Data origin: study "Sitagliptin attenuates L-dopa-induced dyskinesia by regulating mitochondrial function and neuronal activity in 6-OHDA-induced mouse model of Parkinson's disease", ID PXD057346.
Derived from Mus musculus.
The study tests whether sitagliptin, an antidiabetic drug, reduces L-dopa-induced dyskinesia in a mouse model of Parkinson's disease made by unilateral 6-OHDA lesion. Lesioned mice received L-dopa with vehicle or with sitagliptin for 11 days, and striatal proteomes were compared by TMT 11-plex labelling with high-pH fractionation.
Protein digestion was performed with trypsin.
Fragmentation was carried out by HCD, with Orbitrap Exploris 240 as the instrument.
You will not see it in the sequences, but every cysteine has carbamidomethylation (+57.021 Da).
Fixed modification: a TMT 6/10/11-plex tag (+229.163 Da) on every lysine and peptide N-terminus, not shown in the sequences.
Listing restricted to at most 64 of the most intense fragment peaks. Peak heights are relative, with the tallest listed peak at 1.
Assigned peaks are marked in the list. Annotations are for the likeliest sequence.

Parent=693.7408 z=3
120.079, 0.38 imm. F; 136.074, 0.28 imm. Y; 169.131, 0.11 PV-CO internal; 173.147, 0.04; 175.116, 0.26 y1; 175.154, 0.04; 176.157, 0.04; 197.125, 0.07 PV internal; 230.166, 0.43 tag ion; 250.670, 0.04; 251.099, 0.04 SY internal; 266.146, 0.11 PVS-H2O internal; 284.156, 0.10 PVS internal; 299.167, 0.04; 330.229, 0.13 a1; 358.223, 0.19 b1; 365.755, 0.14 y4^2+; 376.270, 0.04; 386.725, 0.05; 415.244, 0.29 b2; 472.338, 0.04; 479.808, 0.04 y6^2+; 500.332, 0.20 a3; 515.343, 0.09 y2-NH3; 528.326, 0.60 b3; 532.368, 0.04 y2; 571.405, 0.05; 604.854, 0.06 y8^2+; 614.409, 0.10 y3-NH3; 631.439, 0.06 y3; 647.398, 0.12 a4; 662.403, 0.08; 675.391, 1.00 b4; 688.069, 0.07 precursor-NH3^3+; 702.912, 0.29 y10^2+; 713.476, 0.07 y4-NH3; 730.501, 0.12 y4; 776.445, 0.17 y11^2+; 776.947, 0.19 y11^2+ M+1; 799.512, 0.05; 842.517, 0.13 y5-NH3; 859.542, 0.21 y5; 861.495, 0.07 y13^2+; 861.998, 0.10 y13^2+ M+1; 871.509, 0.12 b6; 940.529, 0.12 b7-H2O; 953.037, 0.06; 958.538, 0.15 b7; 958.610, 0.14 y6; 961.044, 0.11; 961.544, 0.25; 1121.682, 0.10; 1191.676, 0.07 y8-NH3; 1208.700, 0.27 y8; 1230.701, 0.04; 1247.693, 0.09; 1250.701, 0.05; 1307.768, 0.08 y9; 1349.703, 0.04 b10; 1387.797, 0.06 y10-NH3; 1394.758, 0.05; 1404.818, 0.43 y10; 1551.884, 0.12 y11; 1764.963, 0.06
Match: QGIFPVSYVEVVKR
Confidence: 0.99
Competing matches: none in contention
Chemical formula: C92[13C]8H161N21[15N]2O24 | Calculated monoisotopic mass: 2078.2294 Da | Precursor error: -13.8 ppm | Share of listed intensity explained: 86% | Cleavages seen: 13 of 13 | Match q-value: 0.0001 | Source protein: Sorbin and SH3 domain-containing protein 2 (Sorbs2, Q3UTJ2) | Organism: Mus musculus | Neutral mass: 2078.201 Da | Order not fixed by the main ion series: none